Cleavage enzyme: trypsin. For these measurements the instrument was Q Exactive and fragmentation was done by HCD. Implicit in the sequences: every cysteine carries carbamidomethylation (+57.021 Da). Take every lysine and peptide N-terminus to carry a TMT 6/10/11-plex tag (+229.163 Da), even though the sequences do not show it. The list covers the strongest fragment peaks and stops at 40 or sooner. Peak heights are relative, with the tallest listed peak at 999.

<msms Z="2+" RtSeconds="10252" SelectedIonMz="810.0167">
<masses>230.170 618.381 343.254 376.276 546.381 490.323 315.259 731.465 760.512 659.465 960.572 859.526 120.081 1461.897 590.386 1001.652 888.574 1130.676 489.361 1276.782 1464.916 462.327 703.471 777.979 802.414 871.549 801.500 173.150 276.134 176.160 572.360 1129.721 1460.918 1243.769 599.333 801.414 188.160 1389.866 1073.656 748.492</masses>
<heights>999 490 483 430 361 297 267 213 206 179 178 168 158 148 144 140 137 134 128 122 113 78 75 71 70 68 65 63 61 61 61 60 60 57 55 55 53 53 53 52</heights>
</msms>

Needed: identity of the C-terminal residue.
K (lysine).

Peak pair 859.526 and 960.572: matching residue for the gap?
Difference 101.046, in line with threonine (T) (residue mass 101.048).

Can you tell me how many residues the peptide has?
Number of residues: 10.

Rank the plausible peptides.
LFQLQTLGLK (99%)

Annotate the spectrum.
376.276 y1
489.361 y2
546.381 y3
659.465 y4
760.512 y5
888.574 y6
1001.652 y7
1129.721 y8
1276.782 y9
343.254 b1
490.323 b2
618.381 b3
731.465 b4
859.526 b5
960.572 b6
1073.656 b7
1130.676 b8
1243.769 b9
871.549 y6-17
315.259 a1
462.327 a2
590.386 a3
703.471 a4
801.500 precursor-17^2
276.134 internal FQ
120.081 imm(F)
230.170 whole tag